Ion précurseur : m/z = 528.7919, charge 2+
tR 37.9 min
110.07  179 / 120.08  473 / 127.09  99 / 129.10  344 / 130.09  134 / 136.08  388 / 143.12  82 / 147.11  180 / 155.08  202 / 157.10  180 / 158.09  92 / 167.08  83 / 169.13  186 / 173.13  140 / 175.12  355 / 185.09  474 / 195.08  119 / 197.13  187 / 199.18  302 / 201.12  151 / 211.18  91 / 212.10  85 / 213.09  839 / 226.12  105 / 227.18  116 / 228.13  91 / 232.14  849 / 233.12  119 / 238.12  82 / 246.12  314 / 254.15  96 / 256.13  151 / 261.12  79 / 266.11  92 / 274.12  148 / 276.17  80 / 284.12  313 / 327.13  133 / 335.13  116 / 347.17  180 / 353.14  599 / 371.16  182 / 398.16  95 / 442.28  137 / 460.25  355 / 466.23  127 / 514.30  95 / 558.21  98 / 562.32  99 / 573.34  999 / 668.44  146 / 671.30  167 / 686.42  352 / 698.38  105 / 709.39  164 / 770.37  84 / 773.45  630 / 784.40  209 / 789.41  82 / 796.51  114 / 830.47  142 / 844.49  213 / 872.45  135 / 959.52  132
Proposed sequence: [+26.0157]-EGASILLDGR
Estimated probability: 0.85
Other contenders: none in contention
Mods: an acetaldehyde adduct on the N-terminus | Share of listed intensity explained: 55% | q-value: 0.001 | Taxon: Homo sapiens | Order not fixed by the main ion series: E1-G2
Annotated peaks: 158.09 [y1-17]; 173.13 [int(SI-28)]; 175.12 [y1]; 185.09 [a2]; 195.08 [b2-18]; 199.18 [int(IL-28)]; 201.12 [int(SI)]; 213.09 [b2]; 227.18 [int(IL)]; 232.14 [y2]; 256.13 [a3]; 266.11 [b3-18]; 284.12 [b3]; 347.17 [y3]; 353.14 [b4-18]; 371.16 [b4]; 460.25 [y4]; 466.23 [b5-18]; 573.34 [y5]; 686.42 [y6]; 773.45 [y7]; 844.49 [y8]

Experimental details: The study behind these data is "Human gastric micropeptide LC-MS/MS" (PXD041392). The sample is from Homo sapiens. Sample details: extract: 3-10 kDa ultrafiltration fraction. Cleaved with trypsin. MS instrument: Orbitrap Fusion Lumos | fragmentation: HCD.